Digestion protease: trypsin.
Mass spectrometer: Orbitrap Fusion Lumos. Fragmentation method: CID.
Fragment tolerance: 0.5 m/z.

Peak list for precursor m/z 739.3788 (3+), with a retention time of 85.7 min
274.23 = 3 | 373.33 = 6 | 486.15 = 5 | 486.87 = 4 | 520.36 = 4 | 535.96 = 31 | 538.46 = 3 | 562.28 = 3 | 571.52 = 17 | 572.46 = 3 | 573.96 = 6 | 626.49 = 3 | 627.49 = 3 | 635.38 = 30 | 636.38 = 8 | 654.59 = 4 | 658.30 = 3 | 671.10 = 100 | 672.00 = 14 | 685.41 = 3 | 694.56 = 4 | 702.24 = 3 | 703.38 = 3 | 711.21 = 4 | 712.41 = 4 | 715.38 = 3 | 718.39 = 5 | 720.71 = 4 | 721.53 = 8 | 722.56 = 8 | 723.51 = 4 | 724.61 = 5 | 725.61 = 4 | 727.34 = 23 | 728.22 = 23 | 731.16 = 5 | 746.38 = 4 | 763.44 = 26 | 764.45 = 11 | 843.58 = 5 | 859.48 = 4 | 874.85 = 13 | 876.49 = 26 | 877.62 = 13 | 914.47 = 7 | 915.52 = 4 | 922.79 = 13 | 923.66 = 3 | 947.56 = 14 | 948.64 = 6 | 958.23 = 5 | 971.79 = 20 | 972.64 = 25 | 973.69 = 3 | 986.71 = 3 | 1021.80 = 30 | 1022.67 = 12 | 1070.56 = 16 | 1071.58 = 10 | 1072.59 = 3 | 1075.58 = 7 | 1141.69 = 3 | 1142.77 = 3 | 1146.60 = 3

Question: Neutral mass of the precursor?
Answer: 2215.115 Da, where the mass equals 3 times (m/z − 1.00728).

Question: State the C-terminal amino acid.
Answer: Arginine, i.e. R.

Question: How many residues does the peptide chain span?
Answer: 18 residues.

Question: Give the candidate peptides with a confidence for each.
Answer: (tmt)-YYDTAAGVAQAIQDM(ox)VVR
Assignment confidence: 99%
Competing matches: none close

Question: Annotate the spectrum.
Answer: 671.10 [b11^2]; 535.96 [b8^2]; 635.38 [y5]; 1021.80 [b17^2]; 876.49 [y7]; 763.44 [y6]; 727.34 [b12^2]; 571.52 [b9^2]; 1070.56 [b8]; 947.56 [y8]; 922.79 [b15^2]; 877.62 [y7+i]; 764.45 [y6+i]; 1071.58 [b8+i]; 636.38 [y5+i]; 1075.58 [y9]; 914.47 [b6]; 573.96 [y10^2]; 373.33 [y3]; 948.64 [y8+i]; 843.58 [b5]; 915.52 [b6+i]; 746.38 [y6-NH3]; 520.36 [y4]; 859.48 [y7-NH3]; 1146.60 [y10]; 1141.69 [b9]; 274.23 [y2]

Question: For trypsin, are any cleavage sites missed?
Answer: None.

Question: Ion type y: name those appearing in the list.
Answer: y2, y3, y4, y5, y6, y7, y8, y9 and y10.

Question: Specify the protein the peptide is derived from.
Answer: Methylthioribose-1-phosphate isomerase (mtnA, Q31LP7), residues 30 to 47.